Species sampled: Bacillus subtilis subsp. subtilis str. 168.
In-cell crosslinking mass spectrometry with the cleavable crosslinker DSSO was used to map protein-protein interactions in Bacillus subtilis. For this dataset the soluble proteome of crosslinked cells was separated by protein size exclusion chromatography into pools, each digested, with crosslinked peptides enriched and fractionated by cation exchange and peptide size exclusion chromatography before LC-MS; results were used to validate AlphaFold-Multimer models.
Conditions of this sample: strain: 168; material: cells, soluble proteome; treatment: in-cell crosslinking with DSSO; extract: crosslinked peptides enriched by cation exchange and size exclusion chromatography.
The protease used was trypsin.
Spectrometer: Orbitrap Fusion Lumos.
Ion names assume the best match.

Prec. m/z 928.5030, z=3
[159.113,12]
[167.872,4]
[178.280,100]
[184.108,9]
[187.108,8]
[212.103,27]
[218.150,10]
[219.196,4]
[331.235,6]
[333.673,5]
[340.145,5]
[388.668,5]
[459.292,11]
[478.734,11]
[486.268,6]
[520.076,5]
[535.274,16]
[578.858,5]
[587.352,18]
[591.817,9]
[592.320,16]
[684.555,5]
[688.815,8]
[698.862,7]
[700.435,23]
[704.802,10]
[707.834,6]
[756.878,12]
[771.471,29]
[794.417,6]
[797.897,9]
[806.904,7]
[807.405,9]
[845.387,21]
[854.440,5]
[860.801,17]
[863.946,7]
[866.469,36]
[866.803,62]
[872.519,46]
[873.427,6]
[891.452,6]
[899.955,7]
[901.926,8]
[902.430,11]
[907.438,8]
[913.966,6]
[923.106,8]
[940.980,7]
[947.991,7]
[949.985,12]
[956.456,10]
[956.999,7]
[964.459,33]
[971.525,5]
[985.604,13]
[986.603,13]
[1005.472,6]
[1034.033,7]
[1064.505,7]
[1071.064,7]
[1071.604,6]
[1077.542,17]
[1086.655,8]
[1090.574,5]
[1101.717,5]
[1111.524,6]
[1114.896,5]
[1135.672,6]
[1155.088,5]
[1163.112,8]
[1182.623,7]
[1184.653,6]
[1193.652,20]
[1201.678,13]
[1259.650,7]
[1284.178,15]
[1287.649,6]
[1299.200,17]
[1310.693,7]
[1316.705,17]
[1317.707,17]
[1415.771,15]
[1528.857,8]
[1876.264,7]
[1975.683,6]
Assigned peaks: 218.150: y2; 331.235: y3; 459.292: y4; 587.352: y5; 700.435: y6; 771.471: y7; 872.519: y8; 985.604: y9; 1086.655: y10; 1201.678: y11; 1316.705: y12; 1415.771: y13; 1528.857: y14; 1193.652: y22++; 1299.200: y24++; 866.469: y24+++; 187.108: b2; 899.955: b17++; 1163.112: b22++; 1184.653: y11-NH3; 1090.574: b21-NH3++; 1310.693: b25-NH3++; 159.113: a2; 866.803: y24+++ iso1; 986.603: y9 iso1; 1317.707: y12 iso1
Assignment: SVPNPPENHAVILVDDTLTALQQLAK [secure, 99%]
Modified residues: none | Calculated monoisotopic mass: 2782.4865 Da | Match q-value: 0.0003 | Protein match: UDP-N-acetylmuramoyl-tripeptide--D-alanyl-D-alanine ligase (murF, P96613) | Position in protein: 73-98 | Species: Bacillus subtilis